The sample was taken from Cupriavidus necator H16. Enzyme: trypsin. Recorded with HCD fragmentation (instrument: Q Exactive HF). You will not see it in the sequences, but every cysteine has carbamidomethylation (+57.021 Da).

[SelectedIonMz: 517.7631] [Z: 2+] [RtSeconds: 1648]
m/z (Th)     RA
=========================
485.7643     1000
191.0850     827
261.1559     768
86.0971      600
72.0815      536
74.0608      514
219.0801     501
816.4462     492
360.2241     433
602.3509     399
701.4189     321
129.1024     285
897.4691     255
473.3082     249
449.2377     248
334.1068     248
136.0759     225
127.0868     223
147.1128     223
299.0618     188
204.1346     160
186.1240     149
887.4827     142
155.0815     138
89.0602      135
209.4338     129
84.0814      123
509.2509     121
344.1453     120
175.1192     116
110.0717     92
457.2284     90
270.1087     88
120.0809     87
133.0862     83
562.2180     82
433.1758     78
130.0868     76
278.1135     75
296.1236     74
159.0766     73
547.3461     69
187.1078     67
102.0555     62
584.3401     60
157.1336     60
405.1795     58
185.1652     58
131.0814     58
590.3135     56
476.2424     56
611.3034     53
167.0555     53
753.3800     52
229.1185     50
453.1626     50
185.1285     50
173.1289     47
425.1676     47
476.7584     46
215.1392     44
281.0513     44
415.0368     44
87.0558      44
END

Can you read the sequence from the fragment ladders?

The neutral mass calculated from the precursor m/z 517.7631 and charge 2+ is 1033.512 Da.

y series (read from the C-terminus; start 19.018, water plus a proton):
y1 147.1128: +128.0950 = K
y2 204.1346: +57.0218 = G
y3 261.1559: +57.0213 = G
y4 360.2241: +99.0682 = V
y5 473.3082: +113.0841 = L/I
y6 602.3509: +129.0427 = E
y7 701.4189: +99.0680 = V
y8 816.4462: +115.0273 = D
y9 887.4827: +71.0365 = A
Delta mass, final y ion to intact peptide (MH+): 147.04 = M(+15.99)

Here is the b series, read from the N-terminus and starting from a proton (1.007):
b2 219.0801: +218.0728 = tentatively A + M(+15.99), or M + S, order unknown
b3 334.1068: +115.0267 = D
b4 433.1758: +99.0690 = V
b5 562.2180: +129.0422 = E

Calculated mass 1033.511 Da; matched peptide M[Oxidation]ADVEIVGGK. The masses do not tell L from I, so that choice is not read from the ladders.

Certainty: 99%
Peaks accounted for: 147.11 y1; 204.13 y2; 261.16 y3; 360.22 y4; 473.31 y5; 602.35 y6; 701.42 y7; 816.45 y8; 887.48 y9; 219.08 b2; 334.11 b3; 433.18 b4; 562.22 b5; 129.10 y1-H2O; 130.09 y1-NH3; 186.12 y2-H2O; 187.11 y2-NH3; 584.34 y6-H2O; 155.08 b2-CH4SO; 270.11 b3-CH4SO; 611.30 b6-CH4SO; 191.09 a2; 405.18 a4; 485.76 precursor-CH4SO^2; 509.25 precursor-NH3^2; 229.12 VE internal; 344.15 DVE internal; 457.23 DVEI internal; 72.08 Imm-V; 84.08 Imm-K-NH3; 86.10 Imm-L/I; 102.06 Imm-E